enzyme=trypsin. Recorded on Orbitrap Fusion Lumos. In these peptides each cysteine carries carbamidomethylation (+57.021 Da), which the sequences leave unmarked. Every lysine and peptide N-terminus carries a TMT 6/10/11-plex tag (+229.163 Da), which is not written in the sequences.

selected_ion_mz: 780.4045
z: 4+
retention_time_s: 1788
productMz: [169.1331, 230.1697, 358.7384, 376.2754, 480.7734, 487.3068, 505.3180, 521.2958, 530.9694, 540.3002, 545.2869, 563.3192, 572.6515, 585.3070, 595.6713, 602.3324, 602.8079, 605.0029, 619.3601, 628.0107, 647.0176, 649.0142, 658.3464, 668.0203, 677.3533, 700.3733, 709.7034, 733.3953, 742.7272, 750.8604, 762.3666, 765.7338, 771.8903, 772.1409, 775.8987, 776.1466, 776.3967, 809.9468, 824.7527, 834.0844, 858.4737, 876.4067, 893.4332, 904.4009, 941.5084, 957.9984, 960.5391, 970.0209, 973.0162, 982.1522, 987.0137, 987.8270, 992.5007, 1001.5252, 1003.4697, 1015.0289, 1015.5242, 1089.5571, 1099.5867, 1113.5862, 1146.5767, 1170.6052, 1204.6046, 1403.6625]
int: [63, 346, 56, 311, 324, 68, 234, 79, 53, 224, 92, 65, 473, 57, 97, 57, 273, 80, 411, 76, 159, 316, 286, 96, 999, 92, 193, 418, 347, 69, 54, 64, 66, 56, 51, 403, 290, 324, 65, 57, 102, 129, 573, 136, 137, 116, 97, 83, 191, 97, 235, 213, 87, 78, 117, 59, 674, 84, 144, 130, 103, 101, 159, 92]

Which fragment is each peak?
230.1697  whole tag
358.7384  b2²⁺
376.2754  y1
480.7734  b4²⁺
487.3068  y2-H2O
505.3180  y2
521.2958  b7³⁺
540.3002  b8³⁺
572.6515  b9³⁺
602.3324  y3-NH3
602.8079  b6²⁺
605.0029  b10³⁺
619.3601  y3
658.3464  b11³⁺
677.3533  b12³⁺
709.7034  b13³⁺
742.7272  b14³⁺
750.8604  y11²⁺
762.3666  y4-NH3
775.8987  precursor-H2O⁴⁺
776.1466  precursor-NH3⁴⁺
776.3967  precursor-NH3⁴⁺ 13C
809.9468  b8²⁺
834.0844  b16³⁺
858.4737  b9²⁺
876.4067  y5-NH3
893.4332  y5
957.9984  y13²⁺
960.5391  b4
987.0137  b11²⁺
992.5007  y6
1015.5242  b12²⁺
1089.5571  y7
1113.5862  b14²⁺
1146.5767  y8
1170.6052  b15²⁺
1204.6046  b6
1403.6625  y10

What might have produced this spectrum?
KEEDEDKGPPCGPVNCNEK
Posterior probability: 0.99
Other possibilities: none in contention

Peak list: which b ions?
b2, b4, b6, b7, b8, b9, b10, b11, b12, b13, b14, b15 and b16.